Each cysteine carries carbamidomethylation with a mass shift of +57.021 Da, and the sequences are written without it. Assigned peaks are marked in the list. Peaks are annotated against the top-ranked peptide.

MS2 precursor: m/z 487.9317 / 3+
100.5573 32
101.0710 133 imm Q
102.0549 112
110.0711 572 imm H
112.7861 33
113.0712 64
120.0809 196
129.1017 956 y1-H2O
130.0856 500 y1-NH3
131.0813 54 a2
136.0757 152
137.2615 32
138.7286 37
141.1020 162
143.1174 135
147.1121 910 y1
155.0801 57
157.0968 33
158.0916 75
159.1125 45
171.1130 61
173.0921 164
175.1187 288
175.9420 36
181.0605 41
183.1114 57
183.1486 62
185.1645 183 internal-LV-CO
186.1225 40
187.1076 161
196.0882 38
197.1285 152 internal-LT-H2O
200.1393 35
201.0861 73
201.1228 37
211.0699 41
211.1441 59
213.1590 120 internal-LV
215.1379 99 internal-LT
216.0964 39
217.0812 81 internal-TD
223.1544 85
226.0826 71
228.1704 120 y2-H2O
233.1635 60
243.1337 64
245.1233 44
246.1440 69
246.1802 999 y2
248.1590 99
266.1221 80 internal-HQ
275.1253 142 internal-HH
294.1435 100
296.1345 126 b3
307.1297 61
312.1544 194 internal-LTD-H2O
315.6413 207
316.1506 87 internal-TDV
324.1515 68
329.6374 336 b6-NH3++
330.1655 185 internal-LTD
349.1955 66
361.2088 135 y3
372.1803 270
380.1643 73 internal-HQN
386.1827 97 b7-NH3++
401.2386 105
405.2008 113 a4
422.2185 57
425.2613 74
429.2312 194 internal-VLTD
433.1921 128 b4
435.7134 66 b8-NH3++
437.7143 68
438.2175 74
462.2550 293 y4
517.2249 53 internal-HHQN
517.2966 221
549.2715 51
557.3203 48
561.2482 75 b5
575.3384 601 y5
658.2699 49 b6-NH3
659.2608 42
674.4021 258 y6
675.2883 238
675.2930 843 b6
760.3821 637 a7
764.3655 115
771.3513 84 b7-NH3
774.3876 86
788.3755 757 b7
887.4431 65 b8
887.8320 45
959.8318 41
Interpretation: GTHHQNLVLTDVK (prob. 99%)
Mods: none; Molecular formula: C63H104N20O20; Cleavages seen: 10 of 12; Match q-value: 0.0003; Observed mass: 1460.773 Da; Order taken from the database: G1-H3

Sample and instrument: Digestion of the proteins employed trypsin. Recorded on Q Exactive. Fragments with a clear isotope pattern were recalculated as singly charged ions.